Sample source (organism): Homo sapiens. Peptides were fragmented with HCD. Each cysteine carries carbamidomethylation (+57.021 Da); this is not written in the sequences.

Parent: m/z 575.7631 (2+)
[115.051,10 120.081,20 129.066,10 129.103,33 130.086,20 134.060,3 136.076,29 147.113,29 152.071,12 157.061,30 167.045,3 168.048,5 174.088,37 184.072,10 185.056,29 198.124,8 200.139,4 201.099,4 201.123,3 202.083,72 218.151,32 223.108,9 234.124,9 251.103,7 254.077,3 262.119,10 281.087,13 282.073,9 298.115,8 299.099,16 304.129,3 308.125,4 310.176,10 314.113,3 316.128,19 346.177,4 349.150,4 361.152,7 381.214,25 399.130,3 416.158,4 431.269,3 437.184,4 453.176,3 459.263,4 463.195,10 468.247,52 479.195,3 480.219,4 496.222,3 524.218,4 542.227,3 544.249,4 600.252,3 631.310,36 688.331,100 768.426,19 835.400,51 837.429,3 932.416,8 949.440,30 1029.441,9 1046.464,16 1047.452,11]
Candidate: NSNFGYSYAK (prob. 0.99)
Formula: C52H71N13O17; Calculated mass: 1149.5091 Da; Precursor mass error: +2.2 ppm; Bonds covered: 8 of 9; Protein: GDP-L-fucose synthase (GFUS, Q13630); Species: Homo sapiens; Observed mass: 1149.512 Da; Residues whose order the peaks leave open: N1-S2
Peak annotations:
- y1, 147.113
- y2, 218.151
- y3, 381.214
- y4, 468.247
- y5, 631.310
- y6, 688.331
- y7, 835.400
- y8, 949.440
- b2, 202.083
- b3, 316.128
- b4, 463.195
- y1-H2O, 129.103
- y1-NH3, 130.086
- y2-H2O, 200.139
- y2-NH3, 201.123
- y8-NH3, 932.416
- b2-H2O, 184.072
- b2-NH3, 185.056
- b3-H2O, 298.115
- b3-NH3, 299.099
- a2, 174.088
- YS-CO internal, 223.108
- NF-CO internal, 234.124
- YS internal, 251.103
- NF internal, 262.119
- GYS internal, 308.125
- SNF internal, 349.150
- immonium F, 120.081
- immonium Y, 136.076